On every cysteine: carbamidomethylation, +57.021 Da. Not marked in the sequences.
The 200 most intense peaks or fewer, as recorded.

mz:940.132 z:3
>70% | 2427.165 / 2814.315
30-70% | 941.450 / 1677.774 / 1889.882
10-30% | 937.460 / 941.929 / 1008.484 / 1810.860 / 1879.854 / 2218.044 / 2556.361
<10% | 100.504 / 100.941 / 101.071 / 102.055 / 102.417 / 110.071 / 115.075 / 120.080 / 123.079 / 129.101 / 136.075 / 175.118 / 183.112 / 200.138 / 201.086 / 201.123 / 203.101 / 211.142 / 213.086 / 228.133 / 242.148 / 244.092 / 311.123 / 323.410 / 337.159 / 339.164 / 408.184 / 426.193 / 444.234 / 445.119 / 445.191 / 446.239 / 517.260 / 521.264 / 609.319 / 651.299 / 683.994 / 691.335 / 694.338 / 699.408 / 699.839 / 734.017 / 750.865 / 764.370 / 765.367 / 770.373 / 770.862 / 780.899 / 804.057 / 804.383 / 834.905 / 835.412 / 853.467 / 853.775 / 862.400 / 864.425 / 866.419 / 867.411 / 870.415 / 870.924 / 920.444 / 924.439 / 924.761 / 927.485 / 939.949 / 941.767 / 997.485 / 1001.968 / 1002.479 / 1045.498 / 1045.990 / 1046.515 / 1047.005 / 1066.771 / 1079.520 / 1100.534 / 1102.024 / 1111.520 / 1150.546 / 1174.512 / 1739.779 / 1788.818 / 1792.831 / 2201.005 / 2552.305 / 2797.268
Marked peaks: 175.118 y1 +R, 694.338 y6, 765.367 y7 +A, 866.419 y8 +T, 937.460 y9 +A, 1008.484 y10 +A, 1079.520 y11 +A, 1150.546 y12 +A, 770.373 b14++, 834.905 b15++ +E, 870.415 b16++ +A, 1810.860 b17 +A, 339.164 y6-NH3++, 920.444 y9-NH3, 1677.774 y17-H2O, 2427.165 b24-NH3, 102.055 imm. E, 110.071 imm. H, 120.080 imm. F, 835.412 b15++ isotope, 870.924 b16++ isotope
Best match: VVHKAFVEVNEEGTEAAAATAGMMTVR
Confidence in the match: 0.90
Formula: C120H196N34O40S2 | Intensity explained: 33% | Bonds covered: 9 of 26 | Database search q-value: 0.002 | Neutral mass: 2817.374 Da

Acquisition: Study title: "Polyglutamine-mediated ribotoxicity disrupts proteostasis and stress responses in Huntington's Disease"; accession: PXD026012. The study's record names Homo sapiens and Mus musculus. Recorded for this sample: method: HCD, Orbitrap MS/MS peak list (MaxQuant). Cleavage enzyme: trypsin. Note that fragments of known charge are reported as if singly charged.